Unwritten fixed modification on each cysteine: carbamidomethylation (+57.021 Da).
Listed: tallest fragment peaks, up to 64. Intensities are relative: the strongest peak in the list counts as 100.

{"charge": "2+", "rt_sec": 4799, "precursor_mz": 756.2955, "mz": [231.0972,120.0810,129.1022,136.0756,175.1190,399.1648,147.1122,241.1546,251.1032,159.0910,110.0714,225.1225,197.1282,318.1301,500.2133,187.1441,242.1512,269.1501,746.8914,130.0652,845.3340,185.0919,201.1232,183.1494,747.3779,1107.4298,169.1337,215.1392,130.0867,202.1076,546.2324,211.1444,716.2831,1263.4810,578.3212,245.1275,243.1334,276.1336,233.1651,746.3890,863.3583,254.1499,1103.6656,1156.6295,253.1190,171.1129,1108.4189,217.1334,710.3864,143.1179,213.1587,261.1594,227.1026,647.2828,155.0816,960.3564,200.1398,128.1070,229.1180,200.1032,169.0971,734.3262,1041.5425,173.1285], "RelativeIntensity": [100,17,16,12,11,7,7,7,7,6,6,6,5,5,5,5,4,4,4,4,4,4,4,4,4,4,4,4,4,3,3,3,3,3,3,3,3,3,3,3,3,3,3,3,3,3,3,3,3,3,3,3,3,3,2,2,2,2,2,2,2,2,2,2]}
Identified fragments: 231.0972 = y2, 318.1301 = y3, 245.1275 = b2, 546.2324 = b4, 647.2828 = b5, 734.3262 = b6, 863.3583 = b7, 1107.4298 = b9, 1263.4810 = b11-H2O, 217.1334 = a2, 185.0919 = SP internal, 399.1648 = PWD internal, 500.2133 = PWDT internal, 120.0810 = Imm-F, 159.0910 = Imm-W
Possible identities: {"FPWDTSEEDSSPD": "99%"}
Modifications: none; Molecular formula: C65H86N14O28; Intensity explained: 46%; Cleavages seen: 8 of 12; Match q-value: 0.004; Source protein: Sulfotransferase 2B1 (Sult2b1, O35400); Residues: 304-316; Species: Mus musculus; Observed mass: 1510.576 Da; Residues the ladder does not order: F1-P2, W3-D4, E8-D9, P12-D13

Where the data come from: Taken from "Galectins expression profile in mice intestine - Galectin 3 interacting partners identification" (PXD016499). The sample was sourced from Mus musculus. Sample conditions: strain: C57BL/6; material: jejunum enterocytes. Protease: trypsin. The spectra were recorded with HCD fragmentation.